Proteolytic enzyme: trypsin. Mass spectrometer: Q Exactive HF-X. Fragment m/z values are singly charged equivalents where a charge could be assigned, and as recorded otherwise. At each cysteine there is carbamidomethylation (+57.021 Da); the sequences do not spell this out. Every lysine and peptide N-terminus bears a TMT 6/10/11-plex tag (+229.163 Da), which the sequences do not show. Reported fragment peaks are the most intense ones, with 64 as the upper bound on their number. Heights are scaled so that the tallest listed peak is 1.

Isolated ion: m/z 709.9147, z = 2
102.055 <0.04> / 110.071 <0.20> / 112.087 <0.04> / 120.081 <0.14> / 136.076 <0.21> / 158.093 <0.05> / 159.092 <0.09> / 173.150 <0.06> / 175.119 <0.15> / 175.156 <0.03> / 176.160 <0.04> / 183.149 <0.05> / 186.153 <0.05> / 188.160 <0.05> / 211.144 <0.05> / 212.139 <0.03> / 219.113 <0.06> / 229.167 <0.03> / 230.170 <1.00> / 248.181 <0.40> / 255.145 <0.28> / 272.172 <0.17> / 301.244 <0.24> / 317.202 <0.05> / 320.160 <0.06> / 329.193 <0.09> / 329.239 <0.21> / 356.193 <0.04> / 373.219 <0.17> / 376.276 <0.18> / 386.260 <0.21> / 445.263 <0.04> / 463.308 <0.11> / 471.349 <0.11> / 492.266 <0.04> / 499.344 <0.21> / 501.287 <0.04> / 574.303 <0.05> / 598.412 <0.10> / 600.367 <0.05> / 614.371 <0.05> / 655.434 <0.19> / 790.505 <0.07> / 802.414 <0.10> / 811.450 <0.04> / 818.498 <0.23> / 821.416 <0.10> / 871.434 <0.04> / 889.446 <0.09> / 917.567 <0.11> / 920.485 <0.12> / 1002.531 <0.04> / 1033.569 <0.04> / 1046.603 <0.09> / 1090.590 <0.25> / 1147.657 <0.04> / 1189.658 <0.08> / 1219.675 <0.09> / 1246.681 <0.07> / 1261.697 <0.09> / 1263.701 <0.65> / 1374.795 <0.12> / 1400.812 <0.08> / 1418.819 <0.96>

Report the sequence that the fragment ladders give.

The neutral mass calculated from the precursor m/z 709.9147 and charge 2+ is 1417.815 Da.

Here is the y series, read from the C-terminus and starting from water plus a proton (19.018):
y1 175.119: +156.101 = R
y2 272.172: +97.053 = P
y3 373.219: +101.047 = T
y ion 821.416: +448.197 = residues not identified by this step
y ion 920.485: +99.069 = V
y ion 1033.569: +113.084 = L/I
y ion 1090.590: +57.021 = G
Subtract the last y ion from the whole peptide (MH+): 328.23 = V with the terminal +229.16

From a start of one proton (1.007), the b ions read from the N-terminal end:
b1 329.239: +328.232 = V with the terminal +229.16
b2 386.260: +57.021 = G
b3 499.344: +113.084 = L/I
b4 598.412: +99.068 = V
b5 655.434: +57.022 = G
b6 818.498: +163.064 = Y
b7 917.567: +99.069 = V
b8 1046.603: +129.036 = E
b9 1147.657: +101.054 = T
Delta (MH+ - H2O - last b): 253.15 = a gap (could be P + R, in either order)

Matched to VGIVGYVETPR, 1417.813 Da calc. Note that the steps do not separate L from I.

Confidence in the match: confident
Labelled peaks: 102.055 imm. E | 112.087 imm. R-17 | 136.076 imm. Y | 158.093 y1-17 | 175.119 y1 | 230.170 intact tag | 255.145 y2-17 | 272.172 y2 | 301.244 a1 | 320.160 internal VGY | 329.239 b1 | 356.193 y3-17 | 373.219 y3 | 386.260 b2 | 471.349 a3 | 499.344 b3 | 598.412 b4 | 655.434 b5 | 790.505 a6 | 818.498 b6 | 821.416 y7 | 917.567 b7 | 920.485 y8 | 1033.569 y9 | 1046.603 b8 | 1090.590 y10 | 1147.657 b9 | 1418.819 p